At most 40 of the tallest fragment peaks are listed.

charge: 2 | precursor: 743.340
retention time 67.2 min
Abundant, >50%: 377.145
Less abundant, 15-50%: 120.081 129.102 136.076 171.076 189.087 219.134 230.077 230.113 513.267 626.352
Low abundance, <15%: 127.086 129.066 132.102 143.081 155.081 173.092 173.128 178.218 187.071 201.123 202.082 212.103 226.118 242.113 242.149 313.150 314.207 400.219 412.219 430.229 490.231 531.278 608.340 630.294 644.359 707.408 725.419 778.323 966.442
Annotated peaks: 120.081: imm F, 132.102: y1, 171.076: int TS-H2O, 189.087: int TS, 201.123: y2-H2O, 202.082: a2, 212.103: int TQ-H2O, 219.134: y2, 230.077: b2, 230.113: int TQ, 377.145: b3, 430.229: y4-H2O, 490.231: b4, 531.278: y5-H2O, 630.294: b6-H2O
Peptide: NDFLSASSDTQTSL
Posterior probability: 90%
Could also be: -
Modifications: none
Chemical formula: C61H96N16O27
Calculated mass: 1484.6631 Da
Explained intensity: 55%
Bonds covered: 5 of 13
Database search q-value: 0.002
Source protein: Hydroxymethylglutaryl-CoA synthase, mitochondrial (HMGCS2, P54868)
Organism: Homo sapiens
Measured neutral mass: 1484.665 Da
Residues whose order the peaks leave open: N1-D2, S5-T12

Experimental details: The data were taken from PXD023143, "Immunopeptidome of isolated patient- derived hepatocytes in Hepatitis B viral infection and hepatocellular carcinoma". The origin of the sample is Homo sapiens. Sample details: extract: HLA-I bound peptides (immunoprecipitation). Enzyme field: none; sample not digested. The instrument in this experiment was Orbitrap Fusion Lumos; ions were fragmented by HCD.